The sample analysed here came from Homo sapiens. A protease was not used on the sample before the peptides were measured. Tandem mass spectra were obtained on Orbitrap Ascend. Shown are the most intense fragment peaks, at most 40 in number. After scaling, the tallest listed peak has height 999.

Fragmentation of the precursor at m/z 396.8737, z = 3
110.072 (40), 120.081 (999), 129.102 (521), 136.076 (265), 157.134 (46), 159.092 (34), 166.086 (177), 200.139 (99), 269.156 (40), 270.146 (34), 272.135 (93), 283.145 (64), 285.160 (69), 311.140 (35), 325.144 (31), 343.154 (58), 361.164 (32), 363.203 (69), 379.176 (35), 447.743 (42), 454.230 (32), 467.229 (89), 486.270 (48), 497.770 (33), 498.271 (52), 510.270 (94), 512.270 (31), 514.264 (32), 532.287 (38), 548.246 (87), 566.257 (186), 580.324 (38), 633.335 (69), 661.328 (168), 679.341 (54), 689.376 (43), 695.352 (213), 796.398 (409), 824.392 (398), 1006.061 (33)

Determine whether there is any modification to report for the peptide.
No modification to report.

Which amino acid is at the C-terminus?
That is phenylalanine (F).

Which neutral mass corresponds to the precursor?
That works out to 1187.599 Da: (m/z − 1.00728) × 3.

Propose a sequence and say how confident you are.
{"AKYFIRDEF": "almost certain"}

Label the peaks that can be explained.
166.086 → y1 +F
566.257 → y4 +RDE
679.341 → y5 +I
200.139 → b2 +AK
363.203 → b3 +Y
510.270 → b4 +F
447.743 → b7^2+ +IRD
512.270 → b8^2+ +E
548.246 → y4-H2O
661.328 → y5-H2O
272.135 → int. RD
283.145 → int. YF-CO
311.140 → int. YF
514.264 → int. IRDE
532.287 → int. FIRD
580.324 → int. YFIR
120.081 → imm(F)
136.076 → imm(Y)

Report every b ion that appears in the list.
b2, b3, b4, b7 and b8.

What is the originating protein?
Guanine nucleotide-binding protein G(s) subunit alpha isoforms short (GNAS, P63092), residues 337 to 345.